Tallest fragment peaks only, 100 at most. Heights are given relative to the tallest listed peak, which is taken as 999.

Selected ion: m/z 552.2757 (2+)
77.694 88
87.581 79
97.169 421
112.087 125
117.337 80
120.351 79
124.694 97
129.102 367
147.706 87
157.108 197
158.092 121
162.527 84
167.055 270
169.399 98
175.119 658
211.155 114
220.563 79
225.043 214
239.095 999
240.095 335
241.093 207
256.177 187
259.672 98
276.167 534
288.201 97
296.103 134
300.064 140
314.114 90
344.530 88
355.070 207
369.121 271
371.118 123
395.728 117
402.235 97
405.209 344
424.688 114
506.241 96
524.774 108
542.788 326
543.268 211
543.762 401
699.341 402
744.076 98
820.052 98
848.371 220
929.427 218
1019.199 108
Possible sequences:
#1 RVPGSSDTER (prob. 0.90)
PTMs: none; Molecular formula: C43H74N16O18; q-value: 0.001; Protein match: La-related protein 1 (larp, Q9VAW5); Organism: Drosophila melanogaster; Observed mass: 1102.537 Da
Peak identities:
| m/z | ion |
|---|---|
| 175.12 | y1 |
| 699.34 | b7 |
| 543.76 | precursor-NH3++ |
| 405.21 | y3 |
| 848.37 | y8 |
| 929.43 | b9 |
| 543.27 | precursor-H2O++ |
| 157.11 | y1-H2O |
| 256.18 | b2 |
| 112.09 | immonium R-NH3 |
| 158.09 | y1-NH3 |
| 424.69 | y8++ |

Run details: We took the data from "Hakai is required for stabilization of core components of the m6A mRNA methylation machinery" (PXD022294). Sample source (organism): Drosophila melanogaster. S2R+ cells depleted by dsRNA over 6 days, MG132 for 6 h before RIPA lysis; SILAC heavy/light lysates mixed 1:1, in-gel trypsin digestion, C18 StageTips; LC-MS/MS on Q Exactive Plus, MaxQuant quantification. The digest was prepared with trypsin. The measurements used Q Exactive Plus as the mass spectrometer and HCD for fragmentation.